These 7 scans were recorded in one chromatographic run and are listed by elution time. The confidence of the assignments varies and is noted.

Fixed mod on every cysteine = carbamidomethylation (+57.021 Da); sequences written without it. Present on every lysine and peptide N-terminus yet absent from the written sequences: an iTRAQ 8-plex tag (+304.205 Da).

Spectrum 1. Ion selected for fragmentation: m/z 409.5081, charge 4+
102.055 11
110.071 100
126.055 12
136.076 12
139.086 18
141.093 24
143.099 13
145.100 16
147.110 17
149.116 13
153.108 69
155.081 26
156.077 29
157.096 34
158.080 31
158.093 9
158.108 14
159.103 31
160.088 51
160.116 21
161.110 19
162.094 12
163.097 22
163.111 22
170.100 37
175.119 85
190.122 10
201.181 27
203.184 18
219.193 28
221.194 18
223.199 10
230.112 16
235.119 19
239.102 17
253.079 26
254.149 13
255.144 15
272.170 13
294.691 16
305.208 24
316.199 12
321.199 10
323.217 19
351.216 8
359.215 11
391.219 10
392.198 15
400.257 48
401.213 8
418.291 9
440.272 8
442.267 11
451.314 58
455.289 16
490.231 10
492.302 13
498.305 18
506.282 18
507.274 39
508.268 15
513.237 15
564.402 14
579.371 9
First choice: no confident match

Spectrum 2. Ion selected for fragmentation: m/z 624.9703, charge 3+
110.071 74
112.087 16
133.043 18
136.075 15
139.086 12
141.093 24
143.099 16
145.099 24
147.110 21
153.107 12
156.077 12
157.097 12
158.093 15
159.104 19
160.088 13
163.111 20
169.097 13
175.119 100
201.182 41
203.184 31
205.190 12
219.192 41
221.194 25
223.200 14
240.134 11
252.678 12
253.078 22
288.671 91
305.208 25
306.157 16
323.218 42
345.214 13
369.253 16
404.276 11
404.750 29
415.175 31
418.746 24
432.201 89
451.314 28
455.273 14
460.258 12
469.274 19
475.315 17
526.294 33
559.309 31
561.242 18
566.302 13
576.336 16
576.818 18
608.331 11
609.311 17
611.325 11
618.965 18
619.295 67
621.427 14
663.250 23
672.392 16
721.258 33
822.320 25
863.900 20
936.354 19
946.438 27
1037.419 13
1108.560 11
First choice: RDIFTNTCEPCR
Confidence: 0.99
Precursor error: -1.8 ppm
Peak assignments: Imm-R-NH3 at 112.087, Imm-C(cam) at 133.043, y1-NH3 at 158.093, y1 at 175.119, b2++ at 288.671, b3++ at 345.214, y3-NH3 at 415.175, b4++ at 418.746, y3 at 432.201, b5++ at 469.274, b6++ at 526.294, b2-NH3 at 559.309, y4 at 561.242, b2 at 576.336, b7++ at 576.818, precursor-H2O+++ at 618.965, precursor-NH3+++ at 619.295, b3-NH3 at 672.392, y6 at 822.320, y7 at 936.354, y8 at 1037.419

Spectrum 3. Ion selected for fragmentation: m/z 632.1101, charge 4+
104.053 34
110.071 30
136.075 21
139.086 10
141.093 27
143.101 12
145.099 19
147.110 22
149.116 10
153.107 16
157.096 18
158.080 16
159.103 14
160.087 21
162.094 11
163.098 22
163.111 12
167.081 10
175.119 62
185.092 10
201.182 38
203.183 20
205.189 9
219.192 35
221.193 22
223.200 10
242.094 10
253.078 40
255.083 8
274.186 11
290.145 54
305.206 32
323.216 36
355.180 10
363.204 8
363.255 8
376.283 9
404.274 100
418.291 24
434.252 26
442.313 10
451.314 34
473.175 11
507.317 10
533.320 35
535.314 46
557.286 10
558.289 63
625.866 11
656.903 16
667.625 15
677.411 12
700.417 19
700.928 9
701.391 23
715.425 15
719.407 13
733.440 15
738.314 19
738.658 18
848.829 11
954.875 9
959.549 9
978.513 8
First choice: EVVTMNFSGSGLDKK picked at isotope +1
Confidence: 0.98
Peak assignments: Imm-M at 104.053, b1 at 434.252, y2++ at 442.313, y1 at 451.314, b2 at 533.320, y7++ at 656.903, y8++ at 700.417, b4-H2O at 715.425, b4 at 733.440, b6 at 978.513

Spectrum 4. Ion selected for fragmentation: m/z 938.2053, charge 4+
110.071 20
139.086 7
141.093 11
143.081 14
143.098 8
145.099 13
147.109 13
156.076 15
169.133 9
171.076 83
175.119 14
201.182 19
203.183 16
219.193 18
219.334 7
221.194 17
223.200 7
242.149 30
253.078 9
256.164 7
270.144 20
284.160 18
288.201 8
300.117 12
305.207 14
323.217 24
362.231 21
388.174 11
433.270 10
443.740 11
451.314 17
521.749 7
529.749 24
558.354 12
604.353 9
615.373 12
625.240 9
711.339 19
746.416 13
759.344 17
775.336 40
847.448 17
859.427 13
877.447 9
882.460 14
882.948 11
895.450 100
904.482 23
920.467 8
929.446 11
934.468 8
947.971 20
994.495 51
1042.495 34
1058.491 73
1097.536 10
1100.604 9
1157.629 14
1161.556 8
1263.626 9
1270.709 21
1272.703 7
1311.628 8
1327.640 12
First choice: GPVGMTGPVGLP[+15.9949]GHEGMP[+15.9949]GEAGTP[+15.9949]GVP[+15.9949]GLP[+15.9949]GEM[+15.9949]GPR
Confidence: 0.30
Not ruled out: GPVGMTGPVGLP[+15.9949]GHEGMP[+15.9949]GEAGTP[+15.9949]GVP[+15.9949]GLP[+15.9949]GEMGP[+15.9949]R [0.05]
Localization is not certain.
Peak assignments (top candidate): Imm-H at 110.071, y1 at 175.119, int(P[+15.9949]GV) at 270.144, int(GLP[+15.9949]) at 284.160, int(P[+15.9949]GE) at 300.117, b1 at 362.231, y7++ at 388.174, y10++ at 529.749, b3 at 558.354, b4 at 615.373, int(P[+15.9949]GHEGM) at 625.240, y7-CH4SO at 711.339, b5 at 746.416, y7 at 775.336, b6 at 847.448, b16++ at 882.460, b7 at 904.482, b17++ at 947.971, y10-CH4SO at 994.495, y10 at 1058.491, b20++ at 1097.536, b9 at 1100.604, b10 at 1157.629, b22++ at 1161.556, y13-CH4SO at 1263.626, b11 at 1270.709, y13 at 1327.640

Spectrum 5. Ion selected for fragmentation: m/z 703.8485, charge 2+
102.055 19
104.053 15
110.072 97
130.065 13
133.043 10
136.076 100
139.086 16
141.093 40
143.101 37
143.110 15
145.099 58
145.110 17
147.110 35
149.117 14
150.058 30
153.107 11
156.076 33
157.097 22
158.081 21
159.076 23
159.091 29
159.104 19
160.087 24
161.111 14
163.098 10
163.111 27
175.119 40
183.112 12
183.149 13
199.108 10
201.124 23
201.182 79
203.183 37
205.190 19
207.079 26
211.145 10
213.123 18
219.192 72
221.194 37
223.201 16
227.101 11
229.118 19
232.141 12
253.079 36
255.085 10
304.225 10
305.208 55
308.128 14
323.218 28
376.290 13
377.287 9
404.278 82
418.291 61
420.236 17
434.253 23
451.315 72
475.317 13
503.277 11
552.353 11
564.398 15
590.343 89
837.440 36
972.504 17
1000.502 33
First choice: ICTTGYVTGM
Confidence: 0.75
Peak assignments: Imm-M at 104.053, Imm-C(cam) at 133.043, Imm-Y at 136.076, y1 at 150.058, y2 at 207.079, y3 at 308.128, b1 at 418.291, b5 at 837.440, a6 at 972.504, b6 at 1000.502

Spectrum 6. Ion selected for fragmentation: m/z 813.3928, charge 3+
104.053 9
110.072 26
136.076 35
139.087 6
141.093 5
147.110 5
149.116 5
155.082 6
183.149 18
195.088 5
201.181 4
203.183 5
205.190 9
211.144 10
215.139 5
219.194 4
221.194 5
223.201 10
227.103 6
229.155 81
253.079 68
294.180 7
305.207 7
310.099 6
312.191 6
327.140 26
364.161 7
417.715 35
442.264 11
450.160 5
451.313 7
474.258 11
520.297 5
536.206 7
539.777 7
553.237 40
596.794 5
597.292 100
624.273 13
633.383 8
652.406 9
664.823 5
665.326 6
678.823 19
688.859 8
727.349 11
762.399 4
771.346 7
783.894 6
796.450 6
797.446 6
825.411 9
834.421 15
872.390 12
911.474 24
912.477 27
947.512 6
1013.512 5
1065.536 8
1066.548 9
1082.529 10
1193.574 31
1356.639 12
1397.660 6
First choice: REEDLMDYPLTFAPEHGN
Confidence: 0.99
Precursor error: +1.6 ppm
Peak assignments: Imm-M at 104.053, Imm-H at 110.072, Imm-Y at 136.076, int(PL-CO) at 183.149, int(HG) at 195.088, int(PL) at 211.144, int(LT) at 215.139, int(PE) at 227.103, int(PLT-H2O) at 294.180, int(PLT) at 312.191, y3 at 327.140, int(PEH) at 364.161, b4++ at 417.715, b5++ at 474.258, y5-NH3 at 536.206, b6++ at 539.777, y5 at 553.237, b7++ at 597.292, y6 at 624.273, b8++ at 678.823, b9++ at 727.349, y7 at 771.346, b10++ at 783.894, b11-H2O++ at 825.411, b4 at 834.421, y8 at 872.390, b5 at 947.512, y10 at 1082.529, b7 at 1193.574, b8 at 1356.639

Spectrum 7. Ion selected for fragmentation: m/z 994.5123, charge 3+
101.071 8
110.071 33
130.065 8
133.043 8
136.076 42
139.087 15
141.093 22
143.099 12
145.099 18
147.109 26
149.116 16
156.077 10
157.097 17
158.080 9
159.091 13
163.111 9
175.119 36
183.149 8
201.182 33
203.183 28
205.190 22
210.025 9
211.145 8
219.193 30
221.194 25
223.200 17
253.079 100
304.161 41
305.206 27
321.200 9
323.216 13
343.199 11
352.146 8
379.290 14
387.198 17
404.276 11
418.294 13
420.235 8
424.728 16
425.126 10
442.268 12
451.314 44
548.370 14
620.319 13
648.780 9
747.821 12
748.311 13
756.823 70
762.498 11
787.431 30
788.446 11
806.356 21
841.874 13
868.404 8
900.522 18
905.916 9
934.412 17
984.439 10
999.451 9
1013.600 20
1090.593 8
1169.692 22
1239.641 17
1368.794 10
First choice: HCHEEGAGNTDVAQGVLLGLVVDER picked at isotope +2
Confidence: 0.90
Peak assignments: Imm-Q at 101.071, Imm-H at 110.071, Imm-C(cam) at 133.043, y1 at 175.119, y2 at 304.161, b1 at 442.268, b9++ at 648.780, b11-H2O++ at 747.821, b11-NH3++ at 748.311, b11++ at 756.823, y7 at 787.431, b12++ at 806.356, b13++ at 841.874, b4 at 868.404, y8 at 900.522, b14++ at 905.916, b15++ at 934.412, y9 at 1013.600, y11 at 1169.692, y13 at 1368.794

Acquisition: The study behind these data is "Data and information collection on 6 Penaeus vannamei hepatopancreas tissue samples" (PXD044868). Organism(s): Penaeus vannamei. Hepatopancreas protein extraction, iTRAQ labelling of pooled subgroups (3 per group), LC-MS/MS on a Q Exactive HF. Sample details: material: hepatopancreas; treatment: white spot syndrome virus infection; time: 12 h post infection. The peptides come from proteins digested with trypsin. Mass spectrometer: Q Exactive HF.